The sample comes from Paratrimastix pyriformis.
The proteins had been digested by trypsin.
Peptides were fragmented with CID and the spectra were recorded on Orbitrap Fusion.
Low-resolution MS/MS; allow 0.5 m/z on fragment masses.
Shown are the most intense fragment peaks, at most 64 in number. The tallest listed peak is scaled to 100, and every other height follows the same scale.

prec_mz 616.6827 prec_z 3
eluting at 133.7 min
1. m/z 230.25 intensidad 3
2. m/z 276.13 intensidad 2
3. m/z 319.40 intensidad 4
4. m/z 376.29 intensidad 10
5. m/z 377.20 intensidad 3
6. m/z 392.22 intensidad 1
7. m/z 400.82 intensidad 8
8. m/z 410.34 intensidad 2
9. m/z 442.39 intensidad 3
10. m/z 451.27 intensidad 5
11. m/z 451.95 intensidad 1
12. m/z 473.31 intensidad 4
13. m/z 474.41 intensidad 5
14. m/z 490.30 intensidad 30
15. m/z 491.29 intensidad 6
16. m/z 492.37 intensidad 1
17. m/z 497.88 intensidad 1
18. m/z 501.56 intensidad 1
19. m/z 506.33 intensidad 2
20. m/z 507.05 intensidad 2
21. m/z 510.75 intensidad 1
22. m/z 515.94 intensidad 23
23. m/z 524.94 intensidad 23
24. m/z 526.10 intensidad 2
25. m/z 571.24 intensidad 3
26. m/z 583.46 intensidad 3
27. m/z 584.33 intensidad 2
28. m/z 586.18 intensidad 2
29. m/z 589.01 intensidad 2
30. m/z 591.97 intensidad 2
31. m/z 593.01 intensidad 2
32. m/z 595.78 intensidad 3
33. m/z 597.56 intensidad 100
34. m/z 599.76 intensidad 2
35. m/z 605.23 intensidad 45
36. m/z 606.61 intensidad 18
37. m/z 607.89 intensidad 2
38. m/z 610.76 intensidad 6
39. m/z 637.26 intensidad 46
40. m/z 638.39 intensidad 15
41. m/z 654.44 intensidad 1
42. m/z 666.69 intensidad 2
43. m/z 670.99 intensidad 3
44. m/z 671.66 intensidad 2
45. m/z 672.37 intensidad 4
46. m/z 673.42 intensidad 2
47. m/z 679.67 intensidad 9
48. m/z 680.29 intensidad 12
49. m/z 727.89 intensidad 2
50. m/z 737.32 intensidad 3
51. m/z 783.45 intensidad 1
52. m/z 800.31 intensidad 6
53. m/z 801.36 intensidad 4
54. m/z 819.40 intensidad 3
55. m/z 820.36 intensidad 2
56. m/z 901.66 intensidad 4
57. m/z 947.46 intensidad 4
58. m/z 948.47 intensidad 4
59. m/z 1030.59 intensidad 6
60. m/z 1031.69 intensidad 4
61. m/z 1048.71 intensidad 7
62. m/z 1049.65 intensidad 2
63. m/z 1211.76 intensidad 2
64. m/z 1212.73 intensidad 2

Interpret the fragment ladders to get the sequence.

Precursor: m/z 616.6827; charge: 3+; neutral mass: 1847.026 Da.

y ladder from the C-terminus, baseline water + proton = 19.018:
y1 376.29: +357.27 = K(+229.16)
y2 490.30: +114.01 = N
y3 637.26: +146.96 = F
y4 800.31: +163.05 = Y
y5 901.66: +101.35 = T
Taking the last y ion from MH+ leaves 946.37 = a stretch of undetermined residues

With a proton (1.007) as the starting point, the b ladder from the N-terminus reads:
b2 442.39: +441.38 = a gap that could be D + P, or L/I + V, after taking off the terminal +229.16
b3 571.24: +128.85 = E
b4 672.37: +101.13 = T
b5 819.40: +147.03 = F
b6 947.46: +128.06 = Q
b7 1048.71: +101.25 = T
b8 1211.76: +163.05 = Y
Remaining mass between the last b ion and MH+ - H2O: 618.26 = a stretch of undetermined residues

That gives [441.38 Da]ETFQTYFNK[+229.1629]; these steps do not settle the rest.

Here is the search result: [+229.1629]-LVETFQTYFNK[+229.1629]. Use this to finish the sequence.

The gap of 441.38 is [+229.1629]-LV, calculated 441.315.
Total: 1847.023 Da calculated, 1847.026 Da from the precursor.

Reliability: 99%
Matched peaks:
y3^2 319.40
y1 376.29
y1 13C 377.20
y4^2 400.82
b5^2 410.34
b2 442.39
y5^2 451.27
y2-NH3 473.31
b6^2 474.41
y2 490.30
y2 13C 491.29
b7^2 524.94
b3 571.24
b8-H2O^2 597.56
b8^2 606.61
precursor-H2O^3 610.76
y3 637.26
y3 13C 638.39
b9-H2O^2 670.99
b4 672.37
b4 13C 673.42
b9^2 680.29
y4 800.31
y4 13C 801.36
b5 819.40
b5 13C 820.36
y5 901.66
b6 947.46
b7-H2O 1030.59
b7-H2O 13C 1031.69
b7 1048.71
b7 13C 1049.65
b8 1211.76
b8 13C 1212.73